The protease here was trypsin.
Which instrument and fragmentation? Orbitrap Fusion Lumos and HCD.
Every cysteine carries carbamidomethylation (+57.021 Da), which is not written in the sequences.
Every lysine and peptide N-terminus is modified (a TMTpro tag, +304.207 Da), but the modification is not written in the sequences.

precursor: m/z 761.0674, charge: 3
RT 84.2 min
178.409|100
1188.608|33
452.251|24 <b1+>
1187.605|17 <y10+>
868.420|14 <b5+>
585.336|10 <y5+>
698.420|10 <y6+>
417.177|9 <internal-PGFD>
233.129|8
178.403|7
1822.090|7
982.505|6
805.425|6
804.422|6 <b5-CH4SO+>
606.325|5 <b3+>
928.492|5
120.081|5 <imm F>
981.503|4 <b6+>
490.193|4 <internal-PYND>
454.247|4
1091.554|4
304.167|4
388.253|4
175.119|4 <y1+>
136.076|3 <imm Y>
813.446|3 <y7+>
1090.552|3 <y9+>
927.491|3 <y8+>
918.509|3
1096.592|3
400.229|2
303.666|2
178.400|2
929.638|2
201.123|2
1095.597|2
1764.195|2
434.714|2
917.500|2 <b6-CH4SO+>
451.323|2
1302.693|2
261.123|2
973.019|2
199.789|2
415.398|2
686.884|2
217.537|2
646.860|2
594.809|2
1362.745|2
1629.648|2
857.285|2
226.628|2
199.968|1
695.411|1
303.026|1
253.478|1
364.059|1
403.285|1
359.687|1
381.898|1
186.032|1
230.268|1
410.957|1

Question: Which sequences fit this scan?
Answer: M[Oxidation]PGFDIIPYNDLPALER
How sure: near certain

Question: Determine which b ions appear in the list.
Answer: b1, b3, b5 and b6.

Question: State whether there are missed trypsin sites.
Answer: No.